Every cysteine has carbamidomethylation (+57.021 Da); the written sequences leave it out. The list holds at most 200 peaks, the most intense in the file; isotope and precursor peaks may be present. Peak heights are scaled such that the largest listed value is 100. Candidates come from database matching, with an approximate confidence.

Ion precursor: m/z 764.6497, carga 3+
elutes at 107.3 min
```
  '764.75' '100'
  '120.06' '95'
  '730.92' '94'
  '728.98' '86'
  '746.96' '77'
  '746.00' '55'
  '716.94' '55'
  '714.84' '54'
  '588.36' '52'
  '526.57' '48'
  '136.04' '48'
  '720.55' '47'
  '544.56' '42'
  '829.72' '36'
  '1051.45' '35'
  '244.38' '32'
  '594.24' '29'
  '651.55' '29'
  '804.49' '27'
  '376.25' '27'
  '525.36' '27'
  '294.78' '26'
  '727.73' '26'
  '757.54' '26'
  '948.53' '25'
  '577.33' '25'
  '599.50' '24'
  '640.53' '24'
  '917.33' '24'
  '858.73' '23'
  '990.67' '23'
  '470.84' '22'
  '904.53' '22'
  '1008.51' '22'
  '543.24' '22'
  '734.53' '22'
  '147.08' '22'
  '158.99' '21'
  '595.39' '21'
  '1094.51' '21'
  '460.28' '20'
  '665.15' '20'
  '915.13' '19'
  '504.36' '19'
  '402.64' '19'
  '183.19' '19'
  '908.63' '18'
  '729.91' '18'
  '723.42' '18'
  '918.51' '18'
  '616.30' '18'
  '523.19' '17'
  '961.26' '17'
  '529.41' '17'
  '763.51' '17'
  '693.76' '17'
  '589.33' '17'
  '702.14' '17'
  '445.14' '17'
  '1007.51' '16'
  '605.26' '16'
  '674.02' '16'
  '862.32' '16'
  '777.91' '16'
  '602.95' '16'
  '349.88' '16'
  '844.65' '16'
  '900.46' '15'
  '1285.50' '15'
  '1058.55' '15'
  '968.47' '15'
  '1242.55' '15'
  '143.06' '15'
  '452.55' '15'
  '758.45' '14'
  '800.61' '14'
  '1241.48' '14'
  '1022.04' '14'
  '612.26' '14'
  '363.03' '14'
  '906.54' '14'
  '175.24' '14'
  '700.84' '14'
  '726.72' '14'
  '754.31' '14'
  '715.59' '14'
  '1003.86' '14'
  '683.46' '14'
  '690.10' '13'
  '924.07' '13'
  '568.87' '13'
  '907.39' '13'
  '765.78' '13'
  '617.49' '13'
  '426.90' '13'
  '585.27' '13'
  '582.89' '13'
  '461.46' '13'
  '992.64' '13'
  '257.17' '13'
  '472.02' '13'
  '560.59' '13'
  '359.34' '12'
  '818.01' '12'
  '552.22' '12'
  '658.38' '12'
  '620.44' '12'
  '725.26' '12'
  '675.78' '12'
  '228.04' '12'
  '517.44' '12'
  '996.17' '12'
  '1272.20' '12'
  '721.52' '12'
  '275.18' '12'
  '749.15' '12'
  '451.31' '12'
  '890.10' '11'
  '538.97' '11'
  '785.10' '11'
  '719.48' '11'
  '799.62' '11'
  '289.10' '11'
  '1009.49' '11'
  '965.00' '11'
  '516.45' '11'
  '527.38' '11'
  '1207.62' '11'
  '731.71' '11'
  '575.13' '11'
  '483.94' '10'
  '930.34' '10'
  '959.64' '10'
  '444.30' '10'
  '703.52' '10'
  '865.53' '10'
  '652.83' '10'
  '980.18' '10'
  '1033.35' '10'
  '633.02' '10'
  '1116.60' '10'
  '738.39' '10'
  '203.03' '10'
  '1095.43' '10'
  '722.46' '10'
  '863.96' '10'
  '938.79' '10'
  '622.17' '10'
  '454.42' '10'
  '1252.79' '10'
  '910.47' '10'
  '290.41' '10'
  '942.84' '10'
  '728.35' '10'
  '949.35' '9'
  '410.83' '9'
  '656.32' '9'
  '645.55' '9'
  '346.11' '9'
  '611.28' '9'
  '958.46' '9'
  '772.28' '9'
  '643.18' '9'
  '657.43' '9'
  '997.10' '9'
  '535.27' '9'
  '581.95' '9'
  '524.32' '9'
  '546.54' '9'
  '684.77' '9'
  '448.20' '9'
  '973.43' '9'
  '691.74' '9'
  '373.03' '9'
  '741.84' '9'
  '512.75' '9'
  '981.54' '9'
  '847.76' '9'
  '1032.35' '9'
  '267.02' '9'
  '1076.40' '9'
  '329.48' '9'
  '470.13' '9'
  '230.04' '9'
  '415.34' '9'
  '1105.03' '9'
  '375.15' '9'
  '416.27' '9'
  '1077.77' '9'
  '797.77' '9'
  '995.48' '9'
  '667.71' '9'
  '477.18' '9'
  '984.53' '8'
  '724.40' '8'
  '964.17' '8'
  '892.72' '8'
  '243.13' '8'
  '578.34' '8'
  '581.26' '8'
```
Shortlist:
1. FFTSHN(deam)GMQFSTWDNDNDK - 0.60
2. FFTSHNGMQ(deam)FSTWDNDNDK - 0.40
Source protein: Fibrinogen gamma chain (FGG, P02679)
Residues: 329-347
Protein's organism: Homo sapiens
Neutral mass: 2290.927 Da
Fragment matches (first sequence): 120.06 = immonium F | 147.08 = y1 | 158.99 = immonium W | 376.25 = y3 | 526.57 = b9++ | 605.26 = y5 | 620.44 = b5 | 720.55 = y6 | 721.52 = y6 isotope | 906.54 = y7 | 1007.51 = y8 | 1051.45 = b9 | 1094.51 = y9 | 1095.43 = y9 isotope | 1241.48 = y10 | 1285.50 = b11

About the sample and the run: The sample derives from Homo sapiens. The peptides result from digestion with trypsin. Spectra from Orbitrap Fusion, fragmentation method HCD. Expect fragment mass errors of up to 0.5 m/z.